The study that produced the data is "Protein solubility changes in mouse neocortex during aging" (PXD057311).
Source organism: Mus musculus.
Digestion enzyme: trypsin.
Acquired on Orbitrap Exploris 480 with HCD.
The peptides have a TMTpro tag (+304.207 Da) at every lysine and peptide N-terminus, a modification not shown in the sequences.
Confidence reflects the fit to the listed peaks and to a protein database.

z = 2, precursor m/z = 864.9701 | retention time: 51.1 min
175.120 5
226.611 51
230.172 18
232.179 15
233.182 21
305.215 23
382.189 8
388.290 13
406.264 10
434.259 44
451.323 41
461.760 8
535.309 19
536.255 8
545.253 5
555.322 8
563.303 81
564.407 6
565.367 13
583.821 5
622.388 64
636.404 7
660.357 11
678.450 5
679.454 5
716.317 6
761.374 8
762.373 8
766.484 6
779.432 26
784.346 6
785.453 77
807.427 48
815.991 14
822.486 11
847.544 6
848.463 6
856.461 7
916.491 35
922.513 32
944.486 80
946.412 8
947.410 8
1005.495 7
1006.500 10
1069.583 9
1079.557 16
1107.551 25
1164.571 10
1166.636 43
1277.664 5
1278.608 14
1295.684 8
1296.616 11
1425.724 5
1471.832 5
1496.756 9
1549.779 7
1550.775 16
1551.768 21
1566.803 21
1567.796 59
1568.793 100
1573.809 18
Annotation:
563.303: b2
944.486: b5
785.453: y4
622.388: y3
807.427: b4
434.259: b1
1166.636: y7
451.323: y1
916.491: a5
922.513: y5
779.432: a4
1107.551: b6
305.215: intact tag
535.309: a2
1079.557: a6
1278.608: b8
565.367: y2
660.357: b3
406.264: a1
1164.571: b7
1069.583: y6
1295.684: y8
461.760: y5++
382.189: internal-PFH
856.461: prec-NH3++
716.317: internal-PFHYGN
1277.664: y8-H2O
583.821: y7++
545.253: internal-PFHY
Likeliest peptide: EEPFHYGNK (0.99)
Theoretical neutral mass: 1727.9128 Da | Precursor error: +7.4 ppm | Backbone bonds with an ion: 8 of 8 | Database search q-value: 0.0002 | Source protein: Prickle-like protein 2 (Prickle2, Q80Y24) | Protein positions: 398-406 | Precursor neutral mass: 1727.926 Da | Stretches of unproven order: none